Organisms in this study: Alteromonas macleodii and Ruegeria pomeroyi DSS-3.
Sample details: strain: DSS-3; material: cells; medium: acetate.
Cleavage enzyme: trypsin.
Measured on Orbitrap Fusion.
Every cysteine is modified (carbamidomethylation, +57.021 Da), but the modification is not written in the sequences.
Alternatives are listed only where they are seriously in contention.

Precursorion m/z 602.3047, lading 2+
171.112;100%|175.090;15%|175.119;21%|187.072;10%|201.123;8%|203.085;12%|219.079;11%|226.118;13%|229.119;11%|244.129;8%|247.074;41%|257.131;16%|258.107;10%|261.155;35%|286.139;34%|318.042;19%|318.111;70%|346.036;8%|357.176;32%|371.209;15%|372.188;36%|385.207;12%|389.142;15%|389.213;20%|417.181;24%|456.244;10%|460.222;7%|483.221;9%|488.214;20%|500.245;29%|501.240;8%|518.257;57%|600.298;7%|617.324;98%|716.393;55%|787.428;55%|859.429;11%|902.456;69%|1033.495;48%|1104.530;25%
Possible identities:
1) VAMDAVVEQNK (confidence 99%)
Modifications: none
Elemental formula: C50H86N14O18S
Bonds covered: 9 of 10
Protein: Pyruvate carboxylase (pyc, Q5LU87)
Protein positions: 657-667
Neutral mass: 1202.595 Da
Order not shown by the fragments: N10-K11
Annotation: 171.11 [b2] | 617.32 [y5] | 318.11 [internal-AMD] | 902.46 [y8] | 518.26 [y4] | 716.39 [y6] | 787.43 [y7] | 1033.50 [y9] | 247.07 [internal-MD] | 372.19 [y3-NH3] | 261.16 [y2] | 286.14 [internal-DAV] | 357.18 [internal-VEQ] | 500.25 [y4-H2O] | 1104.53 [y10] | 417.18 [b4] | 488.21 [b5] | 389.21 [y3] | 175.09 [internal-AM-CO] | 203.09 [internal-AM] | 385.21 [internal-DAVV] | 219.08 [internal-MD-CO] | 229.12 [internal-VE] | 258.11 [internal-EQ] | 456.24 [internal-VVEQ] | 187.07 [internal-DA] | 244.13 [y2-NH3] | 201.12 [internal-VE-CO] | 460.22 [a5] | 600.30 [y5-NH3]